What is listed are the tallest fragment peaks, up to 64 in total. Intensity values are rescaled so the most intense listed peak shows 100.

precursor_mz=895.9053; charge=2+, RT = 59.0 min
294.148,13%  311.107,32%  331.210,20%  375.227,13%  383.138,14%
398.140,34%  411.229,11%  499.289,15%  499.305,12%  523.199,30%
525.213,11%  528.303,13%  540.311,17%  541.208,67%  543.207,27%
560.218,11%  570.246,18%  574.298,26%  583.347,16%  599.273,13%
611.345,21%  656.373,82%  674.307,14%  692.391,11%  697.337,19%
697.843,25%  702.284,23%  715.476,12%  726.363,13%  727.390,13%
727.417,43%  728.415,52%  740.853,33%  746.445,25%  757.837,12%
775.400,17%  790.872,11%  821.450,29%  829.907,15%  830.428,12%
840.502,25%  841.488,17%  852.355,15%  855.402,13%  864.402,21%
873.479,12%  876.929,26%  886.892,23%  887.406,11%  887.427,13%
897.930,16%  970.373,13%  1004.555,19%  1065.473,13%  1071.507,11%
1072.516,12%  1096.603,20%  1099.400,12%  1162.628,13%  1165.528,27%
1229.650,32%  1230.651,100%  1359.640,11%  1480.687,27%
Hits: {"YM(ox)SPM(ox)EAQEFGILDK": "fairly high, 90%"}
Calculated mass: 1789.7903 Da
Bond coverage: 5 of 14
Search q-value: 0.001
Protein: ATP-dependent Clp protease proteolytic subunit, mitochondrial (CLPP, Q16740)
Location: 229-243
Species: Homo sapiens
Measured neutral mass: 1789.796 Da
Order taken from the database: Y1-M2, P4-Q8, F10-I12, L13-K15
Matched peaks: 311.107: b2+; 375.227: y3+; 398.140: b3+; 411.229: y7++; 528.303: y5-NH3+; 692.391: y6+; 697.337: y12++; 697.843: y12++ M+1; 740.853: y13++; 821.450: y7+; 886.892: precursor-H2O++; 887.406: precursor-NH3++; 970.373: b8+; 1099.400: b9+; 1480.687: y13+
Likely also present: EPC(pam)GTPEYLAPEVVGR, charge 2, m/z 894.44; its peaks: 331.210: y3+; 656.373: y6+; 727.417: y7+; 840.502: y8+; 1229.650: y11+

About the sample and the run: Derived from Homo sapiens. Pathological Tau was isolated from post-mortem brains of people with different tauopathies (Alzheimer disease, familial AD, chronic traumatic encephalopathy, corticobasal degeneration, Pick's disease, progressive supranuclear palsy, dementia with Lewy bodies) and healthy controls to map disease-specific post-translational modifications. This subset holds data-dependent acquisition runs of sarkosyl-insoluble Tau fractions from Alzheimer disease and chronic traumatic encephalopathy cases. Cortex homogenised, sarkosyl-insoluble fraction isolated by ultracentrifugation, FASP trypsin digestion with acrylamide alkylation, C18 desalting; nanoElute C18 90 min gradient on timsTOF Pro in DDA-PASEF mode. The sample: material: cerebral cortex; clinical group: Alzheimer disease; extract: sarkosyl-insoluble fraction. The digest was prepared with trypsin. The experiment used timsTOF Pro as its mass spectrometer.